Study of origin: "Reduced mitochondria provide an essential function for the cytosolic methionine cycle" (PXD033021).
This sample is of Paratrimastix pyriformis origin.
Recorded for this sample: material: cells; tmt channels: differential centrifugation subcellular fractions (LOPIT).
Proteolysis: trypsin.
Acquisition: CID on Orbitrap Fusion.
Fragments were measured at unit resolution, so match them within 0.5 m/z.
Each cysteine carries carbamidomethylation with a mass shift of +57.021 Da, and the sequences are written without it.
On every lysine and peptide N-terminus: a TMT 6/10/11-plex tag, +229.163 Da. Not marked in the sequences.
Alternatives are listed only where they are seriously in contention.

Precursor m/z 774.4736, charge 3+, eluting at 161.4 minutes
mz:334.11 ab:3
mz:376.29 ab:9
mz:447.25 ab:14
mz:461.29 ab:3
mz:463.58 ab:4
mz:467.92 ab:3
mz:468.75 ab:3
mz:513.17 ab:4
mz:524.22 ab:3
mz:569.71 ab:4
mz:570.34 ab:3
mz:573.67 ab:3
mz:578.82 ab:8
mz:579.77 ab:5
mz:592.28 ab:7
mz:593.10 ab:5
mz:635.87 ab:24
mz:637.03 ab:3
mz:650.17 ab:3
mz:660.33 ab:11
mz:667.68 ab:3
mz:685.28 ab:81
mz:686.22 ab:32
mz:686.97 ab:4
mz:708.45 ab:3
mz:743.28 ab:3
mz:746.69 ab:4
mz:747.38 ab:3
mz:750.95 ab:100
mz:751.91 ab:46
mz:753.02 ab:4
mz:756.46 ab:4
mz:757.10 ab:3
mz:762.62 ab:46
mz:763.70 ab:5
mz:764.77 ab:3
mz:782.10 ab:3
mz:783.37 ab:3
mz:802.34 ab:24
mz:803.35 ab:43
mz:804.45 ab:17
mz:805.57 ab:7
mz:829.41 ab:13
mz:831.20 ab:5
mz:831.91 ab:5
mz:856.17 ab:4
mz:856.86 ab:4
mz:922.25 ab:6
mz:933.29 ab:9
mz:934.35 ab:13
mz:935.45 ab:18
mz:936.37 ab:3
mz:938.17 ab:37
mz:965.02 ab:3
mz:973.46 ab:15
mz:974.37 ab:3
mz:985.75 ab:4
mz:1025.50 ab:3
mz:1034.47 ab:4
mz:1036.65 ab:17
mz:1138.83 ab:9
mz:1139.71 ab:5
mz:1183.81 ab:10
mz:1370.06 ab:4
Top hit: ALACLAPVIPVDLVNVAK (strong, 90%)
PTMs: only the fixed ones | Elemental formula: C101[13C]8H187N23[15N]2O27S | Precursor error: +1.4 ppm | Matched intensity: 18% | Order not shown by the fragments: A1-A6, P7-V8, P10-L13, N15-V16
Interpreted peaks:
376.29	y1
447.25	y2
592.28	y9++
660.33	y4
782.10	b13++
829.41	b6
938.17	b16++
973.46	b17++
1025.50	b8
1138.83	b9
1139.71	b9 M+1
1183.81	y9